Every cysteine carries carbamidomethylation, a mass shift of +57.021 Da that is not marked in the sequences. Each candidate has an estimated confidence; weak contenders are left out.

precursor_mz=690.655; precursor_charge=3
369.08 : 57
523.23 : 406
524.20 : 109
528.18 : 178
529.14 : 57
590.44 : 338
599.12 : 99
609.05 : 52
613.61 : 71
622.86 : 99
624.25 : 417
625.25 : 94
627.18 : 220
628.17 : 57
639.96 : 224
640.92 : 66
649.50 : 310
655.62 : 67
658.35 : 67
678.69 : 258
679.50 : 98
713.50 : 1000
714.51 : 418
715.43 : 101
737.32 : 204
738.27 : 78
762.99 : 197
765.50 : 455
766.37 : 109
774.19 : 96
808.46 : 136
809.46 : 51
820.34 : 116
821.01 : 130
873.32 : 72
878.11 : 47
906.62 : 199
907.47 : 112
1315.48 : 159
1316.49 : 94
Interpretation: EEGDDVFVHFSAITGDGFK
Confidence: confident, 99%
Lower-ranked matches: none close
Modifications: none
Molecular formula: C93H132N22O32
Calculated mass: 2068.9378 Da
Intensity explained: 73%
Backbone bonds with an ion: 11 of 18
Protein: Cold-shock protein (B2M23_10720, A0AAC9QUR8)
Observed mass: 2068.943 Da
Order not shown by the fragments: H9-S11, G15-K19
Peak identities: {"y7++": 369.08, "y5": 523.23, "y5 isotope": 524.20, "b5-H2O": 528.18, "b5-H2O isotope": 529.14, "y11++": 590.44, "b11-H2O++": 622.86, "y6": 624.25, "y6 isotope": 625.25, "b6-H2O": 627.18, "b6-H2O isotope": 628.17, "y12++": 639.96, "b12-H2O++": 658.35, "y13++": 713.50, "y7": 737.32, "y7 isotope": 738.27, "y14++": 762.99, "b14-H2O++": 765.50, "b7-H2O or b14++": 774.19, "y8": 808.46, "y8 isotope": 809.46, "y15++": 820.34, "b8-H2O": 873.32, "y16++": 878.11, "y17++": 906.62, "b12-H2O": 1315.48, "b12-H2O isotope": 1316.49}

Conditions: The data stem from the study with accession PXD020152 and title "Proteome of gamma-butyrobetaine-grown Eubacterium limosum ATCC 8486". The origin of the sample is Eubacterium limosum. Conditions of this sample: strain: ATCC 8486; genome: CP019962.1; material: cells; treatment: gamma-butyrobetaine as growth substrate; dose: 50 mM; medium: defined anaerobic low salt medium. Proteins were cut into peptides with trypsin. Data acquired on Orbitrap Fusion. Low-resolution MS/MS; allow 0.5 m/z on fragment masses.